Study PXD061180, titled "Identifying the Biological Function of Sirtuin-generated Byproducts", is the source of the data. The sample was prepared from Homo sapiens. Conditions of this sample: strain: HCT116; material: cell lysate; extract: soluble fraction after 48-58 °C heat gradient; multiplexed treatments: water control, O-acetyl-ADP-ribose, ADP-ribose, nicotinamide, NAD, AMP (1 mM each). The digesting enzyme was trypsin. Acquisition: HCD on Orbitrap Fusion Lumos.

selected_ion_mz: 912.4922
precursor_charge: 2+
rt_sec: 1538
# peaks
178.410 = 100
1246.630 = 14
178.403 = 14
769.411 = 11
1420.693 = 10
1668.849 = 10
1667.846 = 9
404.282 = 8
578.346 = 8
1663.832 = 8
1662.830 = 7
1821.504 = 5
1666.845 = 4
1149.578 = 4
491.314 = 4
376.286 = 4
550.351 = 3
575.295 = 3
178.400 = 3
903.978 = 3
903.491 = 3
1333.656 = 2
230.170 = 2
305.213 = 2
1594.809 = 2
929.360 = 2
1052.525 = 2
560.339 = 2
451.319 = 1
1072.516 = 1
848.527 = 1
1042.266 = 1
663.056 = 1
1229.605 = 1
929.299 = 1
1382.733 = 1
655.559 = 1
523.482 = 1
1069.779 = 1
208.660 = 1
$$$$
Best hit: (tmtpro)-VSSPPPADLC(cam)HALR, probability 0.90
Chemical formula: C73[13C]7H131N21[15N]2O23S; Error: +0.8 ppm; Explained intensity: 32%; Bonds covered: 6 of 13; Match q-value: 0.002; From protein: Elongation factor 1-beta (EEF1B2, P24534); Location: 41-54; Species: Homo sapiens; Measured neutral mass: 1822.970 Da; Specificity: one end was not made by the enzyme; Order not shown by the fragments: P6-D8, L9-R14
Assignments: y6 (769.41), y9 (1052.53), y10 (1149.58), y10++ (575.30), y11 (1246.63), y12 (1333.66), y13 (1420.69), b1 (404.28), b2 (491.31), b3 (578.35), y11-NH3 (1229.61), b3-H2O (560.34), a1 (376.29), a3 (550.35), prec-H2O++ (903.49), prec-NH3++ (903.98), cleaved tag (305.21)